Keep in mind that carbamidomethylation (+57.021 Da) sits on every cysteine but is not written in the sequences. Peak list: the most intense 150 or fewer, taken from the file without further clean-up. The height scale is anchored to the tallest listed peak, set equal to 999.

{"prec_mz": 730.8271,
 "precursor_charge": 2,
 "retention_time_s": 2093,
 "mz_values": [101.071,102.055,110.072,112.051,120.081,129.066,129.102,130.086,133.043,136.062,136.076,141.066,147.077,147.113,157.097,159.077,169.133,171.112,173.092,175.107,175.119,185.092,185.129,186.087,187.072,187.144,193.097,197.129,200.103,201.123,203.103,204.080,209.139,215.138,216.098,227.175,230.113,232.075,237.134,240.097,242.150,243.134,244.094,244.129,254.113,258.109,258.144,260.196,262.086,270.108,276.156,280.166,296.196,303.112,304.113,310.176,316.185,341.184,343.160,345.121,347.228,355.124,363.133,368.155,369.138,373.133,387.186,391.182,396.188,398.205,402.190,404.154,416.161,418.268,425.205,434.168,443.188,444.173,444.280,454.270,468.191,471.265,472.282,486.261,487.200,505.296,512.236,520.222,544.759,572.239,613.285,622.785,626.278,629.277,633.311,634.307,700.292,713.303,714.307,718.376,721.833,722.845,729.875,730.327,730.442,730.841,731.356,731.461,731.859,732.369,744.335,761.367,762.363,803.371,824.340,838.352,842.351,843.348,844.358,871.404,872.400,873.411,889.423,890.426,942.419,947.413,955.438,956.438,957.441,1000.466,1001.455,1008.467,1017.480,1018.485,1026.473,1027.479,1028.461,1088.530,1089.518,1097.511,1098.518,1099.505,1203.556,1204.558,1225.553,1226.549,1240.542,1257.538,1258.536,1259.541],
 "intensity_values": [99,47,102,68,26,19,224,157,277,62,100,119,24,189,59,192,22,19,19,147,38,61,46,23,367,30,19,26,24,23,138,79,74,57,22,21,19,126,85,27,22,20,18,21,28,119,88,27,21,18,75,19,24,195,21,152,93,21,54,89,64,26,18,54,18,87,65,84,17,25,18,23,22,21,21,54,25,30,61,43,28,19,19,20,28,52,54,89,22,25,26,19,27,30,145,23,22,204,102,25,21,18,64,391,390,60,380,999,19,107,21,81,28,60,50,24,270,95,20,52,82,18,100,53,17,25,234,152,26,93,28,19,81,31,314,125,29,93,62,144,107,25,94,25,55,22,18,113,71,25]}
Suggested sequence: GEADAQQQLEDEK 0.65 or GEADAQQQIEDEK 0.30
Observed mass: 1459.640 Da
Annotation under the best match:
101.071: immonium Q
102.055: immonium E
129.102: y1-H2O
130.086: y1-NH3
147.113: y1
159.077: a2
187.072: b2
230.113: a3
240.097: b3-H2O
258.109: b3
258.144: y2-H2O
276.156: y2
355.124: b4-H2O
373.133: b4
391.182: y3
443.188: internal DAQQ
444.173: b5
520.222: y4
544.759: y9 2+
572.239: b6
629.277: y11-NH3 2+
633.311: y5
700.292: b7
721.833: prec-H2O 2+
744.335: y6-NH3
761.367: y6
871.404: y7-H2O
872.400: y7-NH3
873.411: y7-NH3 M+1
889.423: y7
890.426: y7 M+1
1000.466: y8-NH3
1017.480: y8
1018.485: y8 M+1
1088.530: y9
1203.556: y10
1204.558: y10 M+1
1257.538: y11-NH3
1258.536: y11-NH3 M+1
1259.541: y11-NH3 M+2

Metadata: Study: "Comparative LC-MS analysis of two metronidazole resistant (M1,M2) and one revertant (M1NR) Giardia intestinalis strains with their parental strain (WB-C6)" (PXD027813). The sample was prepared from Giardia lamblia ATCC 50803. Sample conditions: material: trophozoite cells; medium: TYI-S-33; strain: WB-C6; genotype: parental, metronidazole sensitive. Proteins were proteolysed with trypsin. Fragmentation: HCD; instrument: Q Exactive Plus.